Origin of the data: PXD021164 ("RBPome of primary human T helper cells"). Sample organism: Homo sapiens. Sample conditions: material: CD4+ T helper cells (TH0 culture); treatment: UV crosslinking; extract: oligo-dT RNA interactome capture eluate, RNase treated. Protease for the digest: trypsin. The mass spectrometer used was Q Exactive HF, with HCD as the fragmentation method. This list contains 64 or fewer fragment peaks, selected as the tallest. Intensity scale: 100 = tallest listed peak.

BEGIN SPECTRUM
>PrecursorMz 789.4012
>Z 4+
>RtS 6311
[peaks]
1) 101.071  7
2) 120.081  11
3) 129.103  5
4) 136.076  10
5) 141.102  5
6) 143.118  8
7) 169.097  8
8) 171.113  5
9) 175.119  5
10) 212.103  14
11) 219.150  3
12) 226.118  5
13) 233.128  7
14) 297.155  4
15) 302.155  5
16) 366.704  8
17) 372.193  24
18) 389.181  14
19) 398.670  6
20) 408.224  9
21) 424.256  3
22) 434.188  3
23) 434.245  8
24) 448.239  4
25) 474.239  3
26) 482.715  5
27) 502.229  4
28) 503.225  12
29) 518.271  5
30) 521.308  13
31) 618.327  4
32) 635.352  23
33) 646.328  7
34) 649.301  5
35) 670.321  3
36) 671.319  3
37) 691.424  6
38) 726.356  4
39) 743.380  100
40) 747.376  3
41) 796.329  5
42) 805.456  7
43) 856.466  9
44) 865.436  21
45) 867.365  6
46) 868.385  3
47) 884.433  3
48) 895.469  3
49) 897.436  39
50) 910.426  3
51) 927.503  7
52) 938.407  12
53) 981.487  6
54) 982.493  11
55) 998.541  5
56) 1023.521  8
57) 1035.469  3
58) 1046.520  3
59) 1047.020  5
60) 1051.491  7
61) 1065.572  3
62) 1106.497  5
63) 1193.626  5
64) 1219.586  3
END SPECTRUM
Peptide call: AVPNPVINPYQPAPPSGYFM[Oxidation]AAIPQTQNR (0.90)
Modified residues: oxidation on M20; Chemical formula: C143H216N38O41S; Precursor error: +1.6 ppm; Matched intensity: 72%; Source protein: Polyadenylate-binding protein 1 (PABPC1, P11940); Residues: 391-419; Taxon: Homo sapiens
Explained peaks: 101.071 -> immonium Q, 120.081 -> immonium F, 136.076 -> immonium Y, 141.102 -> PA-CO internal, 143.118 -> a2+, 169.097 -> PA internal, 171.113 -> b2+, 175.119 -> y1+, 212.103 -> PN internal, 226.118 -> QP internal, 297.155 -> QPA internal, 372.193 -> y6++, 389.181 -> PYQ internal, 408.224 -> VPNP internal, 424.256 -> NPVI internal, 502.229 -> PPSGY internal, 503.225 -> NPYQ internal, 518.271 -> y4+, 521.308 -> PNPVI internal, 635.352 -> PNPVIN internal, 646.328 -> y5+, 649.301 -> PPSGYF internal, 726.356 -> y6-NH3+, 743.380 -> y6+, 805.456 -> b8+, 856.466 -> y7+, 865.436 -> y16-CH4SO++, 897.436 -> y16++, 927.503 -> y8+, 981.487 -> y18++, 998.541 -> y9+, 1065.572 -> b10+, 1193.626 -> b11+